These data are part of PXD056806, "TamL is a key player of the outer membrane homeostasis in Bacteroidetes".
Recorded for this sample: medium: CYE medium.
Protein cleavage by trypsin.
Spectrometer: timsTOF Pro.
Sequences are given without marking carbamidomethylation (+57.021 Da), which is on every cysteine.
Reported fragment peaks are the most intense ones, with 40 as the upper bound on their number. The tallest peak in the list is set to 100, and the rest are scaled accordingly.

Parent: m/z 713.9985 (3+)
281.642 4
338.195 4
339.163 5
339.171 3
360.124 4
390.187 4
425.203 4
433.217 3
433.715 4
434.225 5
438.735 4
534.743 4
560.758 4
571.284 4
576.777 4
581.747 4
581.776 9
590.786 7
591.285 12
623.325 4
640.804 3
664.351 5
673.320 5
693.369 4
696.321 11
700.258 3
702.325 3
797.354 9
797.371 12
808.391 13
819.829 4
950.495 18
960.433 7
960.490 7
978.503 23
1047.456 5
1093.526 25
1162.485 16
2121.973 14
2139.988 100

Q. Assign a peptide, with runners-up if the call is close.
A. NHKELADGIDSYTFDASEK (prob. 0.99)

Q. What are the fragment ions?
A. y7-H2O²⁺ at 390.19, b8²⁺ at 433.22, b8²⁺ iso1 at 433.72, y4 at 434.23, y10²⁺ at 581.75, b11-H2O²⁺ at 581.78, b11²⁺ at 590.79, b6 at 693.37, y6 at 696.32, y7 at 797.37, b7 at 808.39, y8 at 960.43, b9-H2O at 960.49, b9 at 978.50, y9 at 1047.46, b10 at 1093.53, y10 at 1162.49, precursor at 2139.99

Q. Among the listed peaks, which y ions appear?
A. y4, y6, y7, y8, y9 and y10.